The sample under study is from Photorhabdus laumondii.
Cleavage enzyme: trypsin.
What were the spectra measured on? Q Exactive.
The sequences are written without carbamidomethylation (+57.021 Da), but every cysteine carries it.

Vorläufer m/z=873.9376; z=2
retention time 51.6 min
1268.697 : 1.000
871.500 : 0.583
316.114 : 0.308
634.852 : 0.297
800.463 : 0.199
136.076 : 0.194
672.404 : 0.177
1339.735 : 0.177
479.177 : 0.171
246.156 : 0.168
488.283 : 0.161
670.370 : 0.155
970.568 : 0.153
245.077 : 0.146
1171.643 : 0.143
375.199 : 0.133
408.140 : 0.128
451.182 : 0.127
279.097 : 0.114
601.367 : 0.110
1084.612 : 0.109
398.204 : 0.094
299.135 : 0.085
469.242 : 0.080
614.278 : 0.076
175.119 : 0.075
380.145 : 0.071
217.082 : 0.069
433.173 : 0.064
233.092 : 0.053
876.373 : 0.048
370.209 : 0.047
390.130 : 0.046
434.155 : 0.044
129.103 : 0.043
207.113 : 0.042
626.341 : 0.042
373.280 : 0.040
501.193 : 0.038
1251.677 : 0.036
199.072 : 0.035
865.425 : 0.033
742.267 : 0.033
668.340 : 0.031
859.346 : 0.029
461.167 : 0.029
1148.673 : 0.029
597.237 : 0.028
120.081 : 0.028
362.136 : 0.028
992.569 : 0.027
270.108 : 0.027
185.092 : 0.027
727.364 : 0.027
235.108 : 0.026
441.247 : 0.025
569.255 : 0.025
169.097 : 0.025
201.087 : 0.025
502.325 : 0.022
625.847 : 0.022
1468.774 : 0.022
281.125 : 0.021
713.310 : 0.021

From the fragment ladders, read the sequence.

The precursor has m/z 873.9376 and charge 2+, which gives a neutral mass of 1745.861 Da.

From a start of water plus a proton (19.018), the y ions read from the C-terminal end:
y1 175.119: +156.101 = R
y2 246.156: +71.037 = A
y3 375.199: +129.043 = E
y4 488.283: +113.084 = L/I
y5 601.367: +113.084 = L/I
y6 672.404: +71.037 = A
y7 800.463: +128.059 = Q
y8 871.500: +71.037 = A
y9 970.568: +99.068 = V
y10 1084.612: +114.044 = N
y11 1171.643: +87.031 = S
y12 1268.697: +97.054 = P
y13 1339.735: +71.038 = A
y14 1468.774: +129.039 = E
Gap between the last y ion and the whole peptide (MH+): 278.09 = a gap that fits D + Y, or F + M, or M + M(+15.99) (order open)

b fragments, read from the N-terminus, starting with one proton (1.007):
b2 279.097: +278.090 = a gap that fits D + Y, or F + M, or M + M(+15.99) (order open)
b3 408.140: +129.043 = E
b4 479.177: +71.037 = A
b(n) 876.373: +397.196 = an unread stretch

Putting the steps together: [278.090 Da]EAPSNVAQALLEAR. This is not a full sequence. I and L are not distinguished.

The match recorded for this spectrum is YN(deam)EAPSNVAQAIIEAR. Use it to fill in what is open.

The gap of 278.090 is YN(deam), calculated 278.090.
Peptide mass: 1745.858 Da (calculated).

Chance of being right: 0.98
Peaks accounted for:
mz,ion
136.076,imm(Y)
169.097,int(AP)
175.119,y1
185.092,int(PS)
201.087,int(EA)
217.082,int(N(deam)E-CO)
245.077,int(N(deam)E)
246.156,y2
279.097,b2
281.125,int(PSN-H2O)
299.135,int(PSN)
316.114,int(N(deam)EA)
370.209,int(VAQA)
375.199,y3
380.145,a3
390.130,b3-H2O
398.204,int(PSNV)
408.140,b3
451.182,a4
461.167,b4-H2O
469.242,int(PSNVA)
479.177,b4
488.283,y4
601.367,y5
625.847,y12-H2O²⁺
626.341,y12-NH3²⁺
634.852,y12²⁺
670.370,y13²⁺
672.404,y6
800.463,y7
859.346,b8-NH3
865.425,parent-NH3²⁺
871.500,y8
876.373,b8
970.568,y9
1084.612,y10
1171.643,y11
1251.677,y12-NH3
1268.697,y12
1339.735,y13
1468.774,y14